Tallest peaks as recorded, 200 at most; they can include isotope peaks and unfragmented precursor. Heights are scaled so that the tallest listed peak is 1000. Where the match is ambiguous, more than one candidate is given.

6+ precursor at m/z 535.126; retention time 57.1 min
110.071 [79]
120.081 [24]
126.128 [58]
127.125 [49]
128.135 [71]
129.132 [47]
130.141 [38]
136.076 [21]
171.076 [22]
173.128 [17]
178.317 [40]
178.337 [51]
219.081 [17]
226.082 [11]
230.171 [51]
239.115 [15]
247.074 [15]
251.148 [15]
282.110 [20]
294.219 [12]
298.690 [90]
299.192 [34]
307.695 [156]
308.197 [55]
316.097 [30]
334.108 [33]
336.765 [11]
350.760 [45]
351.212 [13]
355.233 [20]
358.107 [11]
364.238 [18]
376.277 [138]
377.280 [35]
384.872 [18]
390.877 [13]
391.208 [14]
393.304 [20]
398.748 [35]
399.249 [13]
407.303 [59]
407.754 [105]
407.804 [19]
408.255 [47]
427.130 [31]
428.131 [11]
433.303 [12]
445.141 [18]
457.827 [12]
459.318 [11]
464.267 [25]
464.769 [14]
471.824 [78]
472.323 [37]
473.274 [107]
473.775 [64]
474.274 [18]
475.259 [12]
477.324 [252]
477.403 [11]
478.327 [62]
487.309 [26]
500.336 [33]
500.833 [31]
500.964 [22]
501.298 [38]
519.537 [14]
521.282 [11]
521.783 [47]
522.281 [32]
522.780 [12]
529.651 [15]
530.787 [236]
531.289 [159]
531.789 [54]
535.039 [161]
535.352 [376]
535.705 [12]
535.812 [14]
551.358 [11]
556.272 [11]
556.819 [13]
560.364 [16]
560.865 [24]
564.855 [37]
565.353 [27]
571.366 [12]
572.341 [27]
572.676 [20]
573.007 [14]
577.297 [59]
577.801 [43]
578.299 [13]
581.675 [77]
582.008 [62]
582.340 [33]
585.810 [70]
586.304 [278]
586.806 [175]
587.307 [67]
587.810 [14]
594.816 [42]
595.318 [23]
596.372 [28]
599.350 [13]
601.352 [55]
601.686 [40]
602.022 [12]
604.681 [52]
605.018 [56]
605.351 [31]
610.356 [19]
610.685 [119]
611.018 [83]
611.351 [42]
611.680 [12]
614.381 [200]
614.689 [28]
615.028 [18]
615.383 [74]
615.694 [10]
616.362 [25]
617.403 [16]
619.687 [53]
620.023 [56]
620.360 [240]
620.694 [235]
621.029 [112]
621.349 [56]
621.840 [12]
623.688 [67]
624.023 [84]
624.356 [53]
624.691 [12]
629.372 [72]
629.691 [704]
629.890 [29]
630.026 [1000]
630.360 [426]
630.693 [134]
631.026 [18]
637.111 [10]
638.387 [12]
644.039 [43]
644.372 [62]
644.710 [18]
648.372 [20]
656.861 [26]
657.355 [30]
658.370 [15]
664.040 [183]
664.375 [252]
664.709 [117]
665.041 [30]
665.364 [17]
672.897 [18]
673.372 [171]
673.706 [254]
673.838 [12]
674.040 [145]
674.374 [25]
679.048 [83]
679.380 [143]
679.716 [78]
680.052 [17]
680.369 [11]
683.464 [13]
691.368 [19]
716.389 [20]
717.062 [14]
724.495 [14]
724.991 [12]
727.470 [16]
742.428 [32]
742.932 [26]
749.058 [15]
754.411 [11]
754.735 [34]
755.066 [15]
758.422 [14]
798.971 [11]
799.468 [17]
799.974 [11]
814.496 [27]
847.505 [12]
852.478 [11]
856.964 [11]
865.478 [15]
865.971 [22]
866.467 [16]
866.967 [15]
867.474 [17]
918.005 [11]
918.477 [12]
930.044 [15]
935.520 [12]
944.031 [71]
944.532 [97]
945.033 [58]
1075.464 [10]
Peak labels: {"376.277": "y1", "477.324": "y2", "614.381": "y3", "307.695": "y3^2", "727.470": "y4", "364.238": "y4^2", "814.496": "y5", "407.754": "y5^2", "473.274": "y6^2", "530.787": "y7^2", "594.816": "y8^2", "294.219": "b1^2", "350.760": "b2^2", "407.303": "b3^2", "471.824": "b4^2", "500.336": "b5^2", "564.855": "b6^2", "629.372": "b7^2", "672.897": "b8^2", "500.964": "b9^3", "581.675": "b11^3", "610.685": "b12^3", "944.031": "b13^2", "629.691": "b13^3", "673.372": "b14^3", "459.318": "y2-H2O", "596.372": "y3-H2O", "298.690": "y3-H2O^2", "355.233": "y4-H2O^2", "398.748": "y5-H2O^2", "464.267": "y6-H2O^2", "521.783": "y7-H2O^2", "585.810": "y8-H2O^2", "586.304": "y8-NH3^2", "664.375": "b8-NH3^2", "742.428": "b9-NH3^2", "798.971": "b10-NH3^2", "935.520": "b13-NH3^2", "219.081": "internal MS", "239.115": "internal HT", "247.074": "internal N(deam)M", "251.148": "internal IH", "316.097": "internal N(deam)MS-H2O", "334.108": "internal N(deam)MS", "110.071": "immonium H", "230.171": "cleaved tag", "126.128": "reporter", "127.125": "reporter", "128.135": "reporter", "129.132": "reporter", "130.141": "reporter", "299.192": "y3-H2O^2 isotope", "308.197": "y3^2 isotope", "377.280": "y1 isotope", "399.249": "y5-H2O^2 isotope", "407.804": "b3^2 isotope", "408.255": "y5^2 isotope", "464.769": "y6-H2O^2 isotope", "472.323": "b4^2 isotope", "473.775": "y6^2 isotope", "474.274": "y6^2 2nd isotope", "478.327": "y2 isotope", "500.833": "b5^2 isotope", "501.298": "b9^3 isotope", "522.281": "y7-H2O^2 isotope", "522.780": "y7-H2O^2 2nd isotope", "531.289": "y7^2 isotope", "531.789": "y7^2 2nd isotope", "565.353": "b6^2 isotope", "582.008": "b11^3 isotope", "582.340": "b11^3 2nd isotope", "586.806": "y8-NH3^2 isotope", "587.307": "y8-NH3^2 2nd isotope", "587.810": "y8-NH3^2 3rd isotope", "595.318": "y8^2 isotope", "611.018": "b12^3 isotope", "611.351": "b12^3 2nd isotope", "611.680": "b12^3 3rd isotope", "615.383": "y3 isotope", "630.026": "b13^3 isotope", "630.360": "b13^3 2nd isotope", "630.693": "b13^3 3rd isotope", "673.706": "b14^3 isotope", "674.040": "b14^3 2nd isotope", "674.374": "b14^3 3rd isotope", "742.932": "b9-NH3^2 isotope", "799.468": "b10-NH3^2 isotope", "799.974": "b10-NH3^2 2nd isotope", "944.532": "b13^2 isotope", "945.033": "b13^2 2nd isotope"}
Hits: {"(tmt)-K(tmt)LLEGEESRLESGMQN(deam)MSIHTK(tmt)": "more likely than not", "(tmt)-K(tmt)LLEGEESRLESGMQ(deam)NMSIHTK(tmt)": "less likely"}
The peaks do not settle the modification site.
Measured neutral mass: 3204.712 Da

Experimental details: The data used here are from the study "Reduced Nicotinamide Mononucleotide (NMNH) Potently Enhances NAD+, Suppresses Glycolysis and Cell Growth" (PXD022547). organism=Homo sapiens. Conditions of this sample: material: cultured cells. Digestion: trypsin. MS/MS on Orbitrap Fusion Lumos, fragmentation by HCD.